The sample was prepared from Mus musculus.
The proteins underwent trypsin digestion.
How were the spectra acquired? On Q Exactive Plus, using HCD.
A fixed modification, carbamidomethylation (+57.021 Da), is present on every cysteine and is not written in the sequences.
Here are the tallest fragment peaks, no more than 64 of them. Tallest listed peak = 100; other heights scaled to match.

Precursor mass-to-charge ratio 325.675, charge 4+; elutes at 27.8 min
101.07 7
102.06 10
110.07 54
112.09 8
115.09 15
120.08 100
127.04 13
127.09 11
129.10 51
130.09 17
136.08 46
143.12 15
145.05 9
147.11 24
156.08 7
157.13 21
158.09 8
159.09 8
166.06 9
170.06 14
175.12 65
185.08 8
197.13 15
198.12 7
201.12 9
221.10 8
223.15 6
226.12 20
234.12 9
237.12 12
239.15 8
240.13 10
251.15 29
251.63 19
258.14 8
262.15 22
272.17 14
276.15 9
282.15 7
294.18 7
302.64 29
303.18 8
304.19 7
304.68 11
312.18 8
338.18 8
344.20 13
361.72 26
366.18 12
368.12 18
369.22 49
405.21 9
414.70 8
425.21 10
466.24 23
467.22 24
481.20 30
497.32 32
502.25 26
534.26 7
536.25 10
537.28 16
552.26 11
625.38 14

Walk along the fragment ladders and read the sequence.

The precursor appears at m/z 325.675 with charge 4+; its neutral mass is 1298.671 Da.

y ladder from the C-terminus, baseline water + proton = 19.018:
y1 175.12: +156.10 = R
y2 272.17: +97.05 = P
y3 369.22: +97.05 = P
y4 497.32: +128.10 = K
y5 625.38: +128.06 = Q
What remains between the final y ion and the whole peptide (MH+)? 674.30 = a gap that this step does not resolve

b series from the N-terminal end, starting value H+ (1.007):
b2 251.15: +250.14 = a gap, perhaps H + L/I
b3 366.18: +115.03 = D
b4 481.20: +115.02 = D

b 481.20 plus y 625.38 differs from the neutral mass plus two protons by 194.11 = possibly P + P

From these steps alone: <gap 250.14>DD<gap 194.11>QKPPR.

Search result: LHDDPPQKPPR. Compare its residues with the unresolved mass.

250.14 = LH (calculated 250.143)
194.11 = PP (calculated 194.106)
The peptide's calculated mass is 1298.673 Da.

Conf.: 99%
Peaks accounted for:
175.12: y(1)+
272.17: y(2)+
369.22: y(3)+
497.32: y(4)+
625.38: y(5)+
361.72: y(6)++
312.18: y(8)+++
251.15: b(2)+
366.18: b(3)+
481.20: b(4)+
466.24: b(8)++
158.09: y(1)-NH3+
304.68: y(5)-NH3++
223.15: a(2)+
338.18: a(3)+
368.12: int(HDD)
101.07: imm Q
110.07: imm H
112.09: imm R-NH3